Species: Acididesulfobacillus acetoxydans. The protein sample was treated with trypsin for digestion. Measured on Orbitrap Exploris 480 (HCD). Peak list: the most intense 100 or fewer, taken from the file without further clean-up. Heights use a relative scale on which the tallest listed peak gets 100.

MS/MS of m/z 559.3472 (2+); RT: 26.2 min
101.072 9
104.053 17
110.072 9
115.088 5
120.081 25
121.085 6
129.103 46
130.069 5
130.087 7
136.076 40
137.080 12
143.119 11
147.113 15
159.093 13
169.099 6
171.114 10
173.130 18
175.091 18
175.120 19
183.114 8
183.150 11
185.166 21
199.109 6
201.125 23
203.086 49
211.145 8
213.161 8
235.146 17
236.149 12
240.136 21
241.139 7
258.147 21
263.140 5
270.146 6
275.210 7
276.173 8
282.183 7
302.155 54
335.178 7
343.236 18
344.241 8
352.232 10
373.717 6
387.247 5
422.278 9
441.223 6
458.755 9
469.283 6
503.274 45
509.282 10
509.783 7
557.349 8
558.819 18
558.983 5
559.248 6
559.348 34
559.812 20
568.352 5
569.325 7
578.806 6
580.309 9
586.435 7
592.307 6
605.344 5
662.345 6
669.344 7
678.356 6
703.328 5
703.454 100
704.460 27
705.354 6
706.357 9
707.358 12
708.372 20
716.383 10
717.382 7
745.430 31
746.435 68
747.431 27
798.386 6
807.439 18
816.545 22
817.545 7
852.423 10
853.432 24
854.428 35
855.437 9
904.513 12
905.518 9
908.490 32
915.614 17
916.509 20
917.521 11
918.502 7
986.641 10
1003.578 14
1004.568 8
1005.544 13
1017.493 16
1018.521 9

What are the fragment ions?
147.11 (y1+), 275.21 (y2+), 422.28 (y3+), 703.45 (y6+), 352.23 (y6++), 816.55 (y7+), 915.61 (y8+), 986.64 (y9+), 203.09 (b2+), 302.16 (b3+), 129.10 (y1-H2O+), 130.09 (y1-NH3+), 175.09 (a2+), 559.35 (precursor++), 282.18 (int IPA), 557.35 (int PAIFK), 104.05 (M immonium), 120.08 (F immonium), 121.09 (F immonium M+1), 704.46 (y6+ M+1), 817.55 (y7+ M+1)

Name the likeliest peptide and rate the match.
MAVIPAIFKK (0.99)

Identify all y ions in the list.
y1, y2, y3, y6, y7, y8 and y9.

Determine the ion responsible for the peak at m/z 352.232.
m/z 352.232 is identified as y6++, representing the last 6 residues (PAIFKK), charge 2+.

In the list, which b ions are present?
b2 and b3.

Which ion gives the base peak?
The ion at m/z 703.454 is y6+, corresponding to the last 6 residues (PAIFKK), charge 1+.